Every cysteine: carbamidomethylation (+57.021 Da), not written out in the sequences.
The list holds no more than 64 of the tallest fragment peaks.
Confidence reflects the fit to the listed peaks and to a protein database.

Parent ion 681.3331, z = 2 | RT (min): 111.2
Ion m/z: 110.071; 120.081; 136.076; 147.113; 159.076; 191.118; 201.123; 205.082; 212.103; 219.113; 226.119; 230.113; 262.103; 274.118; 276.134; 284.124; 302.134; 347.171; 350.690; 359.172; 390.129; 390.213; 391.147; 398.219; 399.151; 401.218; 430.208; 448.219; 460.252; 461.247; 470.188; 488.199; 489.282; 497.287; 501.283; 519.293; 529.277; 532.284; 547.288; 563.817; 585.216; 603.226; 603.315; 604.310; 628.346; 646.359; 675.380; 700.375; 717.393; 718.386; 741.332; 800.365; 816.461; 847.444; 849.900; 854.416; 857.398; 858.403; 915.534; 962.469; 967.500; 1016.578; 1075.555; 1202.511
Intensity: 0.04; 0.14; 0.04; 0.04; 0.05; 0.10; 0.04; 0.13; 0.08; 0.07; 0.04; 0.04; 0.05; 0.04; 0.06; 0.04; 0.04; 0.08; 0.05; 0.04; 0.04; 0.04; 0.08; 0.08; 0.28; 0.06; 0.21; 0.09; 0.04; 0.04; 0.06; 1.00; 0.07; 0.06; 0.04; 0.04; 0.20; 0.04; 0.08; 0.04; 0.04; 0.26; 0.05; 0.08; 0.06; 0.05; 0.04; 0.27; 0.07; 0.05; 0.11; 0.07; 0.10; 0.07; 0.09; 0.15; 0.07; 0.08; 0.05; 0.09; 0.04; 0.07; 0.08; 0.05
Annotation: 205.082 is y2 | 262.103 is y3 | 391.147 is y4 | 488.199 is y5 | 603.226 is y6 | 219.113 is b2 | 347.171 is b3 | 448.219 is b4 | 547.288 is b5 | 646.359 is b6 | 470.188 is y5-18 | 585.216 is y6-18 | 430.208 is b4-18 | 529.277 is b5-18 | 628.346 is b6-18 | 191.118 is a2 | 519.293 is a5 | 201.123 is internal TV | 212.103 is internal QT-18 | 230.113 is internal QT | 276.134 is internal FQ | 284.124 is internal PEG | 399.151 is internal DPEG | 120.081 is imm. F
Best hit: AFQTVVLDPEGDA [very strong, 99%]
Mods: none
Theoretical neutral mass: 1360.6511 Da
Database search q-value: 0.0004
Protein match: Cartilage oligomeric matrix protein (COMP, P49747)
Termini: one end was not made by the enzyme

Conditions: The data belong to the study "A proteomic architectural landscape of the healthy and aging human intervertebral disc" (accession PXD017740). The sample was prepared from Homo sapiens. Sample conditions: material: intervertebral disc; extract: 4M guanidine hydrochloride extract, tryptic peptides; fraction: high pH reversed-phase fraction 2. The protein sample was treated with trypsin for digestion. Spectra were recorded on Orbitrap Fusion Lumos using HCD fragmentation.